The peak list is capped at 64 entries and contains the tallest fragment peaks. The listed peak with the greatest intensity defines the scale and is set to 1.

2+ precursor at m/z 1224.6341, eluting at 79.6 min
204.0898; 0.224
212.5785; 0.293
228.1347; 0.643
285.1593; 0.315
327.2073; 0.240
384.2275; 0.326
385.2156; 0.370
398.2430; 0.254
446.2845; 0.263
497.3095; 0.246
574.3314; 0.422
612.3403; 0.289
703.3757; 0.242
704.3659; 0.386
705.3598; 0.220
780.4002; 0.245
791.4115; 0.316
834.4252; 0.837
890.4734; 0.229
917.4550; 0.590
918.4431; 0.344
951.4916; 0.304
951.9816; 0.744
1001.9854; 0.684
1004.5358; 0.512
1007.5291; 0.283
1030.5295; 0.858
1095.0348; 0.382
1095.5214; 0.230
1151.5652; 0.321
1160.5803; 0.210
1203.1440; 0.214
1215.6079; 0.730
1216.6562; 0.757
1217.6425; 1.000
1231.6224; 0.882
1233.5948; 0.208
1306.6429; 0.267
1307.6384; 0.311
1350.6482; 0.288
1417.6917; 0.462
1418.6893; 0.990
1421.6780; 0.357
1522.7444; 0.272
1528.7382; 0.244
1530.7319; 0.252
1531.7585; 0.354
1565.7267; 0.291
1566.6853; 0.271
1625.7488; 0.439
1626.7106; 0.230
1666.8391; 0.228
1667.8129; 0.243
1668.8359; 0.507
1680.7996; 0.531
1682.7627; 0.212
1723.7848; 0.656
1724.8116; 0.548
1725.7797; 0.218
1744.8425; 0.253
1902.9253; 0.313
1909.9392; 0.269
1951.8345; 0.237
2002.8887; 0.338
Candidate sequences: {"GAVVGIDLGTTNSC(+57.02)VAVMEGK(+43.01)QAK": "low", "GAVVGIDLGTTNSC(+57.02)VAVMEGKQAK(+43.01)": "low"}
Fragment assignments for the first candidate:
204.0898; 0.224 unknown
212.5785; 0.293 unknown
228.1347; 0.643 b3
285.1593; 0.315 unknown
327.2073; 0.240 b4
384.2275; 0.326 b5
385.2156; 0.370 unknown
398.2430; 0.254 unknown
446.2845; 0.263 unknown
497.3095; 0.246 b6
574.3314; 0.422 y5
612.3403; 0.289 b7
703.3757; 0.242 y6
704.3659; 0.386 unknown
705.3598; 0.220 unknown
780.4002; 0.245 unknown
791.4115; 0.316 unknown
834.4252; 0.837 y7
890.4734; 0.229 unknown
917.4550; 0.590 unknown
918.4431; 0.344 unknown
951.4916; 0.304 unknown
951.9816; 0.744 unknown
1001.9854; 0.684 unknown
1004.5358; 0.512 y9
1007.5291; 0.283 unknown
1030.5295; 0.858 unknown
1095.0348; 0.382 unknown
1095.5214; 0.230 unknown
1151.5652; 0.321 b23++
1160.5803; 0.210 y22++
1203.1440; 0.214 unknown
1215.6079; 0.730 parent-H2O++
1216.6562; 0.757 unknown
1217.6425; 1.000 unknown
1231.6224; 0.882 unknown
1233.5948; 0.208 unknown
1306.6429; 0.267 unknown
1307.6384; 0.311 unknown
1350.6482; 0.288 y12
1417.6917; 0.462 unknown
1418.6893; 0.990 unknown
1421.6780; 0.357 unknown
1522.7444; 0.272 unknown
1528.7382; 0.244 unknown
1530.7319; 0.252 unknown
1531.7585; 0.354 unknown
1565.7267; 0.291 y14
1566.6853; 0.271 unknown
1625.7488; 0.439 unknown
1626.7106; 0.230 unknown
1666.8391; 0.228 unknown
1667.8129; 0.243 unknown
1668.8359; 0.507 unknown
1680.7996; 0.531 unknown
1682.7627; 0.212 unknown
1723.7848; 0.656 y16
1724.8116; 0.548 unknown
1725.7797; 0.218 unknown
1744.8425; 0.253 unknown
1902.9253; 0.313 unknown
1909.9392; 0.269 unknown
1951.8345; 0.237 unknown
2002.8887; 0.338 unknown

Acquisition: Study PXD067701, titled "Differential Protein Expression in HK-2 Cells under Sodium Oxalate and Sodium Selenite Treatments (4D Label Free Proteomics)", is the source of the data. The biological source of the sample is Homo sapiens. Recorded for this sample: strain: HK-2; material: cells; treatment: sodium oxalate. The digestion used trypsin. The measurements used Q Exactive as the mass spectrometer and HCD for fragmentation.